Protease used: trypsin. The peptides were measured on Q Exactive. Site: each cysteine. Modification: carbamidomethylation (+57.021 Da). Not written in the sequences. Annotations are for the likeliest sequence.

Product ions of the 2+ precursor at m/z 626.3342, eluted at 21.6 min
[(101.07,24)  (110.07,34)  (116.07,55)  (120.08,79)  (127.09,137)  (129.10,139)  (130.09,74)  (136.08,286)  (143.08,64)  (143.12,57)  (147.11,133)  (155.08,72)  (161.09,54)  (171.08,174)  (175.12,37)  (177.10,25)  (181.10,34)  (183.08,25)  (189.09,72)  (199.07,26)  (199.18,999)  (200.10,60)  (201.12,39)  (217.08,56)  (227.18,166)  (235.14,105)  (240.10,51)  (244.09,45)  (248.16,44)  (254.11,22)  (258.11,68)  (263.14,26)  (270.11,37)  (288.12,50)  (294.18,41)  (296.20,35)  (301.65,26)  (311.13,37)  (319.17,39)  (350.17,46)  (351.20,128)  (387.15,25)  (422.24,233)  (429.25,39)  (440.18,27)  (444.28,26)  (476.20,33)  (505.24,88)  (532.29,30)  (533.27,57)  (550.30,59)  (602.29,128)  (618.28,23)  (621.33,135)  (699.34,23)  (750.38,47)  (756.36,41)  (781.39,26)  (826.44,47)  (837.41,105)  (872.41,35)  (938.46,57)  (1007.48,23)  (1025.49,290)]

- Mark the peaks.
  147.11 [y1], 294.18 [y2], 351.20 [y3], 422.24 [y4], 550.30 [y5], 621.33 [y6], 750.38 [y7], 837.41 [y8], 938.46 [y9], 1025.49 [y10], 227.18 [b2], 129.10 [y1-18], 130.09 [y1-17], 533.27 [y5-17], 1007.48 [y10-18], 296.20 [b3-18], 199.18 [a2], 161.09 [int(ST-28)], 171.08 [int(ST-18)], 189.09 [int(ST)], 199.07 [int(SE-18)], 200.10 [int(AQ)], 201.12 [int(IS)], 217.08 [int(SE)], 270.11 [int(SEA-18)], 288.12 [int(SEA)], 101.07 [immonium Q], 120.08 [immonium F]

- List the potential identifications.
  1. LISTSEAQAGFK (99%)

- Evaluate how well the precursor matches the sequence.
  Compared with the calculated m/z (626.3326), the error amounts to +2.5 ppm.

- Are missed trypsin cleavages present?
  Missed cleavages: none.

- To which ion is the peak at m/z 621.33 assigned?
  m/z 621.33 corresponds to y6, i.e. the last 6 residues (AQAGFK), charge 1+.